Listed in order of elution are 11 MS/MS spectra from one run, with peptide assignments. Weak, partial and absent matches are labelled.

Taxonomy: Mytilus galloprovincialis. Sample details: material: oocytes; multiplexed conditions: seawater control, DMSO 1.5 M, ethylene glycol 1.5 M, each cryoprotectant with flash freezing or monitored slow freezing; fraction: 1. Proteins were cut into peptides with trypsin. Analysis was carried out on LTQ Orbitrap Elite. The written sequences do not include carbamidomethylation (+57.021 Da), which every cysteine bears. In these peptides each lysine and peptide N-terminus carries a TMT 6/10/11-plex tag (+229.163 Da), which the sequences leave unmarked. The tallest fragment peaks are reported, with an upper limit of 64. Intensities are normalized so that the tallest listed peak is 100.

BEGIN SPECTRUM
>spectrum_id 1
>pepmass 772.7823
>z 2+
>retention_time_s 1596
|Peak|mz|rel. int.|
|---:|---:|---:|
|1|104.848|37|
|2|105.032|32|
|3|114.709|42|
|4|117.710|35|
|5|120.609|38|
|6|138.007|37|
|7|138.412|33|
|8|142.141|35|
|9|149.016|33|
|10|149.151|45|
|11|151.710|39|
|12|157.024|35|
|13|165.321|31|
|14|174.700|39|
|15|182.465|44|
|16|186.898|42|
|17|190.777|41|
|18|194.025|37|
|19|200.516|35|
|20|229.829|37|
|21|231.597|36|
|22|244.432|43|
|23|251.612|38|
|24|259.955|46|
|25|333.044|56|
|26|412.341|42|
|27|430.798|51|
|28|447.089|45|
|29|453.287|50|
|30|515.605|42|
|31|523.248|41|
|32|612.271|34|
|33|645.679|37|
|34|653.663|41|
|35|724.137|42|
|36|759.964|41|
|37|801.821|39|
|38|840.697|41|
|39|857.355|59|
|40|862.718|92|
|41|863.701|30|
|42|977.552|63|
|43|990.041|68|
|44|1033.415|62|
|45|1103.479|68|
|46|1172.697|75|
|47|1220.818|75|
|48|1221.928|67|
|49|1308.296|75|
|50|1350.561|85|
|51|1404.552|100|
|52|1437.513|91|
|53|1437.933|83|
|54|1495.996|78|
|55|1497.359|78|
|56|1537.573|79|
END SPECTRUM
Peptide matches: unknown

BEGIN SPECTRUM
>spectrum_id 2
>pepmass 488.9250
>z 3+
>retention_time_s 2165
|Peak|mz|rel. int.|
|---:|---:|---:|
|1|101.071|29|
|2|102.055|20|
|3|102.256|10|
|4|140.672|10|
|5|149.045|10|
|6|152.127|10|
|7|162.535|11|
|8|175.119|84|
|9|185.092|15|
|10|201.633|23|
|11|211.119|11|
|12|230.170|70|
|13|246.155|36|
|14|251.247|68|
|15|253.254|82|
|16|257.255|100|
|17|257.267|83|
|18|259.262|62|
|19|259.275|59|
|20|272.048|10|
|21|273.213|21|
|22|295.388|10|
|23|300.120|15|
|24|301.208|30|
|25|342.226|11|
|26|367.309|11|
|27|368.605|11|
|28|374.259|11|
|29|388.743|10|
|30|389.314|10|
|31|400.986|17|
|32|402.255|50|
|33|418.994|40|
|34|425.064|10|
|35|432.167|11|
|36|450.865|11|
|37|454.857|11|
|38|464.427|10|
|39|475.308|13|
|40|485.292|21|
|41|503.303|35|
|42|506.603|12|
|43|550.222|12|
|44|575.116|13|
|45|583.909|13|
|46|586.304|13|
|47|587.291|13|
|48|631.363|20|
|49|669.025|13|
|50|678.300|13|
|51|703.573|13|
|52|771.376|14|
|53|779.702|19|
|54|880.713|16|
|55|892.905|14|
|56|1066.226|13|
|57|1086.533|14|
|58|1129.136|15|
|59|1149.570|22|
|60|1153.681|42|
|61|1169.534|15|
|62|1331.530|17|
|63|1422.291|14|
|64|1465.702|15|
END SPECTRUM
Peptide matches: {"ATTQETSDARR": "85%"}
PTMs: only the fixed ones
Peak assignments: immonium Q (101.07), immonium E (102.06), y1 (175.12), y3++ (201.63), intact tag (230.17), a1 (273.21), b1 (301.21), a2 (374.26), b2 (402.26), a3 (475.31), b3-H2O (485.29), b3 (503.30), y5-H2O (586.30), y5-NH3 (587.29), b4 (631.36)

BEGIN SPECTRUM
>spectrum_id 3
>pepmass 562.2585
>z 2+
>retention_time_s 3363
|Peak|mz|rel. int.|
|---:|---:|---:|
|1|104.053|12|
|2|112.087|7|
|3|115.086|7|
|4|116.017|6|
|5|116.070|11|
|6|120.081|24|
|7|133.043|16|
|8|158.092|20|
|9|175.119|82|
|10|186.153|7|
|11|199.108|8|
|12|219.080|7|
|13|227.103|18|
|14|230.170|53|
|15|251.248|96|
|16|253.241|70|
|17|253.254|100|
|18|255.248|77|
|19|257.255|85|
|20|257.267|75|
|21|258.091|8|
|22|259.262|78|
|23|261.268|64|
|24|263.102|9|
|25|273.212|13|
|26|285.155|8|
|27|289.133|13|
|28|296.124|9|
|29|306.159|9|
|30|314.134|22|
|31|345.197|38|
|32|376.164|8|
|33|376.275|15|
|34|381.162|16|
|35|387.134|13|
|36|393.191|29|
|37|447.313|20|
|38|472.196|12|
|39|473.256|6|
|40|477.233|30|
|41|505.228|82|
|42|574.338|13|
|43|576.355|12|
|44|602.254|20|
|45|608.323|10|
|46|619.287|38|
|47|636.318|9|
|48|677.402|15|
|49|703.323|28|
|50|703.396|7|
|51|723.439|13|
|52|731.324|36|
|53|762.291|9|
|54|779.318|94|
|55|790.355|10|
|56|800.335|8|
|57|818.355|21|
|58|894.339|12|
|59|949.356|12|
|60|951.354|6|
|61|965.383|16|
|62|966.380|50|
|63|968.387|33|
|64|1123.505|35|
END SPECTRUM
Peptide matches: {"DCPESMR": "80%"}
Peak assignments: immonium M (104.05), immonium R-NH3 (112.09), immonium C(cam) (133.04), y1-NH3 (158.09), y1 (175.12), intact tag (230.17), y2-NH3 (289.13), internal PES-H2O (296.12), y2 (306.16), internal PES (314.13), b1 (345.20), y3-NH3 (376.16), internal CPE (387.13), y3 (393.19), a2 (477.23), b2 (505.23), y5-NH3 (602.25), y5 (619.29), b4 (731.32), y6-NH3 (762.29), y6 (779.32), a5 (790.36), b5 (818.36), p (1123.51)

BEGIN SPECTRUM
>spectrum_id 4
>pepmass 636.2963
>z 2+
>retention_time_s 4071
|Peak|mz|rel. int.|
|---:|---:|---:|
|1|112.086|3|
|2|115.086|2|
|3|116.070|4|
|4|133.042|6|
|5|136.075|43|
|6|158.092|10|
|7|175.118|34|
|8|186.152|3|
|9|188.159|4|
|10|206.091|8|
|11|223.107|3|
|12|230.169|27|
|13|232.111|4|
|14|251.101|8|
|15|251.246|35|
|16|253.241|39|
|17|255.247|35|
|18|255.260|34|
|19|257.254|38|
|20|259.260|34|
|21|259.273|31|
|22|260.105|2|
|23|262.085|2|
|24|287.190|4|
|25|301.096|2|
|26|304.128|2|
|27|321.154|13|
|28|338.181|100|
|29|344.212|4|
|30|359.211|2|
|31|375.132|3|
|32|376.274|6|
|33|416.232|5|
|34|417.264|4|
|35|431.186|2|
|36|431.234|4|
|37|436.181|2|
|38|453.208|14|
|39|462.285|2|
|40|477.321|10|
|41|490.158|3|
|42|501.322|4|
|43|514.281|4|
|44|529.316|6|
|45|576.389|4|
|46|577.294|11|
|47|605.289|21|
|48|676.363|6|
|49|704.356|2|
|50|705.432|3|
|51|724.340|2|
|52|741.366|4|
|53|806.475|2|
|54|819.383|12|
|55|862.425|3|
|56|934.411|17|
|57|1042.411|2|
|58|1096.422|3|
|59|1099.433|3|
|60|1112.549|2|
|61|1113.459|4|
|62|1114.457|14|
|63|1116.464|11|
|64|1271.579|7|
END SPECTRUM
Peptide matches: {"NSSWDDYR": "65%"}
Peak assignments: immonium R-NH3 (112.09), immonium Y (136.08), y1-NH3 (158.09), y1 (175.12), intact tag (230.17), y2-NH3 (321.15), y2 (338.18), b1 (344.21), y3-NH3 (436.18), y3 (453.21), a4 (676.36), b4 (704.36), b5 (819.38), b6 (934.41), p (1271.58)

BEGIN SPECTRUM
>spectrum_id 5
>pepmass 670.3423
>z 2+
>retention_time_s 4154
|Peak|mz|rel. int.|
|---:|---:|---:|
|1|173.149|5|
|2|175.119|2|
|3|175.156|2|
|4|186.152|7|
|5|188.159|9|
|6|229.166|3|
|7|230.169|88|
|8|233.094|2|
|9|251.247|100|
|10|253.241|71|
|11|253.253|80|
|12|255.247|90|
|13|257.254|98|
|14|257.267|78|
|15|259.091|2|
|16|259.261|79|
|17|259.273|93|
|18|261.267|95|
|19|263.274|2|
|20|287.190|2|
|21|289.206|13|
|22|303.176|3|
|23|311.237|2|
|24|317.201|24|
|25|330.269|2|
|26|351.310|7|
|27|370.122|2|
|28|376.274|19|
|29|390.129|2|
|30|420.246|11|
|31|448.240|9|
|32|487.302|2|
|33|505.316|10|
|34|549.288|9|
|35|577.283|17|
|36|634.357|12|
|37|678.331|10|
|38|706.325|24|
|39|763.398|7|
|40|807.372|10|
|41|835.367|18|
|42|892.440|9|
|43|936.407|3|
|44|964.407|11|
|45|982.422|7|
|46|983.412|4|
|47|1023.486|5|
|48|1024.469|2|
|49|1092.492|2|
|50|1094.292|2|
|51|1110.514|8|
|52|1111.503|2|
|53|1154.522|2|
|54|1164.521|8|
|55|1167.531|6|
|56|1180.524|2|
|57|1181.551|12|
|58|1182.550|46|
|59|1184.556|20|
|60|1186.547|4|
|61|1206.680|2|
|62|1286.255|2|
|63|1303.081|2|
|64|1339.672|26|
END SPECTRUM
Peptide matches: {"SMEEEEK": "90%"}
PTMs: only the fixed ones
Peak assignments: intact tag (230.17), a1 (289.21), b1 (317.20), y1 (376.27), a2 (420.25), b2 (448.24), y2-H2O (487.30), y2 (505.32), a3 (549.29), b3 (577.28), y3 (634.36), a4 (678.33), b4 (706.33), y4 (763.40), a5 (807.37), b5 (835.37), y5 (892.44), b6 (964.41), y6 (1023.49), p (1339.67)

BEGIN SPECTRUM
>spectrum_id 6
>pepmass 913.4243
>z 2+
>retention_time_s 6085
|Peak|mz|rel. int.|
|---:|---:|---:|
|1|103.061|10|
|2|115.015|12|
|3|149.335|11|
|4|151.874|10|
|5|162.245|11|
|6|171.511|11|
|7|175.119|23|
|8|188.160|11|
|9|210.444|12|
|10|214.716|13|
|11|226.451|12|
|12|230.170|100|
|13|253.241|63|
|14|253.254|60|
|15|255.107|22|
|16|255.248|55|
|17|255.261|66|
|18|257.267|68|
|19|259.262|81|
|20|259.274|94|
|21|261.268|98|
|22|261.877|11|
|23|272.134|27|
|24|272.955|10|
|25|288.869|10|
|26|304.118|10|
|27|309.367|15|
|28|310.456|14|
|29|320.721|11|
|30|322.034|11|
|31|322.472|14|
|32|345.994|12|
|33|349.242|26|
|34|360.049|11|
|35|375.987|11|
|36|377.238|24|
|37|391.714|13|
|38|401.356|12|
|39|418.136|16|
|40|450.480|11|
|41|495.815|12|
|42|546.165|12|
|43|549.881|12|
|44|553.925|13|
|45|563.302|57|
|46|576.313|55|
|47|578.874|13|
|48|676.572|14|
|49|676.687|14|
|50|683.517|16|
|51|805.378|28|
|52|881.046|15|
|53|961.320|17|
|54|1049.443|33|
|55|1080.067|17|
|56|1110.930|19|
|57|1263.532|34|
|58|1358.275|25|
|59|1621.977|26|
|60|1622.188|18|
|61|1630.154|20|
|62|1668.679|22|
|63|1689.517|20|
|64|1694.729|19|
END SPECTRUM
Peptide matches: {"FADVDEDNDSSLNR": "80%"}
Peak assignments: y1 (175.12), intact tag (230.17), y2-NH3 (272.13), a1 (349.24), b1 (377.24), b3 (563.30), y5 (576.31), y7 (805.38), y9 (1049.44), y11 (1263.53)

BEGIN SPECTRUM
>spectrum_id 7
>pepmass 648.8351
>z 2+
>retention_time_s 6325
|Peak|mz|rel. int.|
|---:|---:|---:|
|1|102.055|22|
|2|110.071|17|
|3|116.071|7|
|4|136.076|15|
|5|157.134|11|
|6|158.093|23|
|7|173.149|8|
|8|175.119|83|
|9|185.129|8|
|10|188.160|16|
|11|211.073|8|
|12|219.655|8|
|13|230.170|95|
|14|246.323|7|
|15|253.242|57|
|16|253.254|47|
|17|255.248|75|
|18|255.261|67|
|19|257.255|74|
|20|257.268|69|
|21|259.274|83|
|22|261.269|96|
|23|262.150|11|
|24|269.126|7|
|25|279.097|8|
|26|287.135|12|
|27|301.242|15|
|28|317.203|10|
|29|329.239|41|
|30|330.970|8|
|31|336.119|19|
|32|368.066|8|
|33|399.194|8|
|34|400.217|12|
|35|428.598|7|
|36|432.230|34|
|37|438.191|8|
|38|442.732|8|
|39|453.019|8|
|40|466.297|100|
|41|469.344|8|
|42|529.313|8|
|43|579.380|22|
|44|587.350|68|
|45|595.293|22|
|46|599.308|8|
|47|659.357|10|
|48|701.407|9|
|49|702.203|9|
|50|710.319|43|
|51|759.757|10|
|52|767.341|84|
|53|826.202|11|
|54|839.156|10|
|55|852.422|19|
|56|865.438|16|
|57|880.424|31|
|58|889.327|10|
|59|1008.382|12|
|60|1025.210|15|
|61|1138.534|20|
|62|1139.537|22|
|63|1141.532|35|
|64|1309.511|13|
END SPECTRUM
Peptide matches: {"SDYDGLLER": "90%"}
PTMs: only the fixed ones
Peak assignments: immonium E (102.06), immonium Y (136.08), y1-NH3 (158.09), y1 (175.12), intact tag (230.17), y2-NH3 (287.14), b1 (317.20), internal YDG (336.12), y3-NH3 (400.22), b2 (432.23), y5 (587.35), b3 (595.29), b4 (710.32), b5 (767.34), y7 (865.44), b6 (880.42)

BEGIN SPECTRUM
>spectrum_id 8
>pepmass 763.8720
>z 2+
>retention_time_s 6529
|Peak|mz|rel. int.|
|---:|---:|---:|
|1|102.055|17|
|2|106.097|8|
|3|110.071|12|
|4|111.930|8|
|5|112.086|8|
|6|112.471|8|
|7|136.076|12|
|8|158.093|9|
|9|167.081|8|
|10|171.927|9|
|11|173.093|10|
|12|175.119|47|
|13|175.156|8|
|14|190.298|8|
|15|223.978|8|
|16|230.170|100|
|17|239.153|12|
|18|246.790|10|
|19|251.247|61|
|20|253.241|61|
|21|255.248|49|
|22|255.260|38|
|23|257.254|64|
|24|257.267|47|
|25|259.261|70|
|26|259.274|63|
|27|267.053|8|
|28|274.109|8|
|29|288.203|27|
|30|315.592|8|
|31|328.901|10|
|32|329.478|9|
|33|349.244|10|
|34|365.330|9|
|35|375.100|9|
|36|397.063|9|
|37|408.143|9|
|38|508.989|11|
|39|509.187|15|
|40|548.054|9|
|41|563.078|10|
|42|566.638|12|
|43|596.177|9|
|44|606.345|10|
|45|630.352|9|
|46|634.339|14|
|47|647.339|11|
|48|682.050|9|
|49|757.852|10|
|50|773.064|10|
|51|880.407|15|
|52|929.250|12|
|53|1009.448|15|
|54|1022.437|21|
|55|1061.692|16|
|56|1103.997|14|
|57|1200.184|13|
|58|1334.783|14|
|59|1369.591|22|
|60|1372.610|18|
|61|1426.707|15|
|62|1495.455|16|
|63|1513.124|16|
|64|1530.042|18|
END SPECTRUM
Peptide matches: {"FQEMDETEIR": "85%"}
PTMs: only the fixed ones
Peak assignments: immonium E (102.06), immonium R-NH3 (112.09), y1-NH3 (158.09), y1 (175.12), intact tag (230.17), y2 (288.20), a1 (349.24), a3 (606.35), b3 (634.34), y5 (647.34), b5 (880.41), b6 (1009.45), y8 (1022.44)

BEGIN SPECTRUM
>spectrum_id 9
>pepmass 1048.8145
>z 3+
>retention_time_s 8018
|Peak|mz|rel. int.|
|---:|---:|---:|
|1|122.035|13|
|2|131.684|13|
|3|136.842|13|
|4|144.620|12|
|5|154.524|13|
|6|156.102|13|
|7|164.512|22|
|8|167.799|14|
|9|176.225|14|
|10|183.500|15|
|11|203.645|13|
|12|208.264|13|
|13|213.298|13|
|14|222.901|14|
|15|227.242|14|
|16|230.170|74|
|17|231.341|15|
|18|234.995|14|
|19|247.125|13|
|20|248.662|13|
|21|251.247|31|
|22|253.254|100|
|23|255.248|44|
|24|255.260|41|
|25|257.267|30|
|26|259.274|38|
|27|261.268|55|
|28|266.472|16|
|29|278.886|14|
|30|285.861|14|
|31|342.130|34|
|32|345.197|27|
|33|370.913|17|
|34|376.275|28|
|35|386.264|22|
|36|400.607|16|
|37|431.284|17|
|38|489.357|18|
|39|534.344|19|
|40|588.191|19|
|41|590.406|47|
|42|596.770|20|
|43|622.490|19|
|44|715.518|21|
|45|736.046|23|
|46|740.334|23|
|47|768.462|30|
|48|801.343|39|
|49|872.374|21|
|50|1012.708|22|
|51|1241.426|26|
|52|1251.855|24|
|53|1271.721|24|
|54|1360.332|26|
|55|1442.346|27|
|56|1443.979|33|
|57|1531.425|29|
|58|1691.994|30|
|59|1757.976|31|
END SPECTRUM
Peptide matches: {"DPEDDAPADDDEDDEPEDIQVTIK": "90%"}
PTMs: only the fixed ones
Peak assignments: intact tag (230.17), b1 (345.20), y1 (376.28), y2 (489.36), y3 (590.41), b5 (801.34), b6 (872.37), y9 (1271.72)

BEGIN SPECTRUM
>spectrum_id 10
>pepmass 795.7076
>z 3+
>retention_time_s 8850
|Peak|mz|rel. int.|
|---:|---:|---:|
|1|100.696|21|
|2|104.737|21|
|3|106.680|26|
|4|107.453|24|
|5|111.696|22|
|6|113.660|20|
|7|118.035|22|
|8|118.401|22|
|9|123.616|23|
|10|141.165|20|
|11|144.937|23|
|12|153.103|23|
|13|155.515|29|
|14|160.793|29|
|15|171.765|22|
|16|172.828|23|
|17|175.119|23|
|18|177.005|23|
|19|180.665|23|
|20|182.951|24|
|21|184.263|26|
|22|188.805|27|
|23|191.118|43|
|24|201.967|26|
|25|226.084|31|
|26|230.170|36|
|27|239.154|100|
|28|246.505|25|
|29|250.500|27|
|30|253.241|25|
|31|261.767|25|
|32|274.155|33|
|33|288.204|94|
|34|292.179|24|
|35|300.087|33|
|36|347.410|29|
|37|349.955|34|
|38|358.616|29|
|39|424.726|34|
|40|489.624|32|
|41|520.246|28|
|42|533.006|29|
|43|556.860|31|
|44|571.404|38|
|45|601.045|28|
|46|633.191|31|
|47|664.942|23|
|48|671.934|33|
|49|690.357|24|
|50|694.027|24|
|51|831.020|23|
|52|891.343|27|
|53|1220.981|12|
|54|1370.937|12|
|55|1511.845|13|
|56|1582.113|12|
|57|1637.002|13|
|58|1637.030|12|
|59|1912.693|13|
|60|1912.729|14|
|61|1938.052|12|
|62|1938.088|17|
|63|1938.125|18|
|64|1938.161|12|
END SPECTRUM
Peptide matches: no peptide assigned

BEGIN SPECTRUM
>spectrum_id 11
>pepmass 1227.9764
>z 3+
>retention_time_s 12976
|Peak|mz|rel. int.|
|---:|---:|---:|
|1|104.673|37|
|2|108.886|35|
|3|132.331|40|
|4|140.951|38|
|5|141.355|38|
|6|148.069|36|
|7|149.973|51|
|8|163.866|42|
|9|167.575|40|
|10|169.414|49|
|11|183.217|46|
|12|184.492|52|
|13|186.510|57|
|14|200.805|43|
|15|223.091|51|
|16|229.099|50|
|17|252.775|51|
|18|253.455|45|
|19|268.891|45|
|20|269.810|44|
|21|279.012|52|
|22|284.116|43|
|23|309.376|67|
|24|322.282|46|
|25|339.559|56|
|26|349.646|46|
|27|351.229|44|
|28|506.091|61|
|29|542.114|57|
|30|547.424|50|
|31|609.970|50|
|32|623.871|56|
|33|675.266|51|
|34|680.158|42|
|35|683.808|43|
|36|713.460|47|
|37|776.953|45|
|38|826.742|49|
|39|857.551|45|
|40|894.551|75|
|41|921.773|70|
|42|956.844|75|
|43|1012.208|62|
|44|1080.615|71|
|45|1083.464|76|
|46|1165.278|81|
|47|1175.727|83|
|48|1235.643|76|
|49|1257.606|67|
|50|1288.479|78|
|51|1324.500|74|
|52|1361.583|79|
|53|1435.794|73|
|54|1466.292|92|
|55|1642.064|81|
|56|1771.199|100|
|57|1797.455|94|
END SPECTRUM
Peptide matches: no confident match